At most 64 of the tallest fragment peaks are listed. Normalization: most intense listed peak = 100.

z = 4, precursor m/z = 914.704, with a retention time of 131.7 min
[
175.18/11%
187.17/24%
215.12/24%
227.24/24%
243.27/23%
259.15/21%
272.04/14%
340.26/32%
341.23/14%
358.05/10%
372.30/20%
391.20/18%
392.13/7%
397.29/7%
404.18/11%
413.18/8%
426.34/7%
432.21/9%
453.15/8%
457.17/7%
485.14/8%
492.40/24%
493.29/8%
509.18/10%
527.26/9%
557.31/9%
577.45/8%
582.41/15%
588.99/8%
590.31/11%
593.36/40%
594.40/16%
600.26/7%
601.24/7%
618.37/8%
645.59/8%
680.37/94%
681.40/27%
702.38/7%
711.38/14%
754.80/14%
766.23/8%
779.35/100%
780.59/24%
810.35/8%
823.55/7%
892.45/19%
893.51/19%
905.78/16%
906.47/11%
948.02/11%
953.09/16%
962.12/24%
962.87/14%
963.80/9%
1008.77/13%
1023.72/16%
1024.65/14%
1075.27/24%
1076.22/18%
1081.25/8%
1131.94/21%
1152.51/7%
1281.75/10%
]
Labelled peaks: 175.18 y1, 391.20 y3, 492.40 y4, 593.36 y5, 680.37 y6, 779.35 y7, 892.45 y8, 1152.51 y10, 1281.75 y11, 215.12 b2, 272.04 b3, 432.21 b4, 618.37 b5, 905.78 b17++, 962.12 b18++, 1075.27 b20++, 1131.94 b21++, 600.26 b5-H2O, 601.24 b5-NH3, 810.35 b7-H2O, 953.09 b18-H2O++, 187.17 a2, 404.18 a4, 590.31 a5, 493.29 y4 13C, 594.40 y5 13C, 681.40 y6 13C
Suggested sequence: TLGC[Carbamidomethyl]WPLTGAVESHAQTLPEIIEEMLVSTTSER (confidence 99%)
Modified residues: carbamidomethylation on C4; Molecular formula: C158H255N41O54S2; Monoisotopic mass: 3654.7909 Da; Backbone bonds with an ion: 17 of 32; Precursor neutral mass: 3654.787 Da

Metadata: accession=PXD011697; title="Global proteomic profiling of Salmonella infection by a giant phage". The sample was prepared from Salmonella phage SPN3US. Experimental condition: material: cells; medium: M9CA medium with glucose. Proteolysis: trypsin. MS instrument: Orbitrap Fusion Lumos. Expect fragment mass errors of up to 0.5 m/z.